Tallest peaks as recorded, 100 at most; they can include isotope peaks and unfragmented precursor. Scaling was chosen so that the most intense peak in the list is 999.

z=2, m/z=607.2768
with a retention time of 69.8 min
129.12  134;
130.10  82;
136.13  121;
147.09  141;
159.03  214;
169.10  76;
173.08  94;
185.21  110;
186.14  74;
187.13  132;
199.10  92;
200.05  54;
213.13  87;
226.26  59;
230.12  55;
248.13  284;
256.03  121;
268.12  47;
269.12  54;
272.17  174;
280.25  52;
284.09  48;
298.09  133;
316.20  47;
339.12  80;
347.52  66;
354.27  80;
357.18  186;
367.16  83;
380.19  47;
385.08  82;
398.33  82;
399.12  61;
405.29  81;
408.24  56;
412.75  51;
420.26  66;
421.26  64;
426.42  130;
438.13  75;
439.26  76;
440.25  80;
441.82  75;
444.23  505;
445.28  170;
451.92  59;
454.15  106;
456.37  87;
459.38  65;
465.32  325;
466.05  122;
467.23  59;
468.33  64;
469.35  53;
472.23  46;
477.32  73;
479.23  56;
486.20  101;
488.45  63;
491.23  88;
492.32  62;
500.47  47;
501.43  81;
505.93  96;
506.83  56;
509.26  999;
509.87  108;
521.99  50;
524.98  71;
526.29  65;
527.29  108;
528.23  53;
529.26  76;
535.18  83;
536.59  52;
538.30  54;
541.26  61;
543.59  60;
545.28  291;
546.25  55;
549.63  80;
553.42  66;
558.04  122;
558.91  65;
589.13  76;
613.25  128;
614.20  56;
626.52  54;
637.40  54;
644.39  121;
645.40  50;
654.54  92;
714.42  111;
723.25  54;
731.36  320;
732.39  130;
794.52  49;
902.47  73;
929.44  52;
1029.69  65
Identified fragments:
129.12,y1-H2O
147.09,y1
159.03,a2
169.10,b2-H2O
187.13,b2
230.12,y2-H2O
248.13,y2
256.03,b3-H3PO4
385.08,b4-H3PO4
444.23,y4
445.28,y4 isotope
465.32,y9-H3PO4 2+
472.23,b5-H3PO4
527.29,y5-H2O
545.28,y5
546.25,y5 isotope
549.63,y10 2+
644.39,y6
645.40,y6 isotope
714.42,y7-NH3
731.36,y7
732.39,y7 isotope
929.44,y9-H3PO4
Assignment: DAS(ph)ESVTPVTK, probability 0.98
Modifications: phosphorylation on S3
Chemical formula: C47H81N12O23P
Explained intensity: 35%
Backbone bonds with an ion: 8 of 10
From protein: Phosphatidate cytidylyltransferase (CDS1, P38221)
Precursor neutral mass: 1212.539 Da

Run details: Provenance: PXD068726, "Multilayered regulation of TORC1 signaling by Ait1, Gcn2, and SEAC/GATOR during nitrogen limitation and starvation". Organism of origin: Saccharomyces cerevisiae. The proteins had been digested by trypsin. Acquired on Orbitrap Fusion Lumos. Low-resolution MS/MS; allow 0.5 m/z on fragment masses.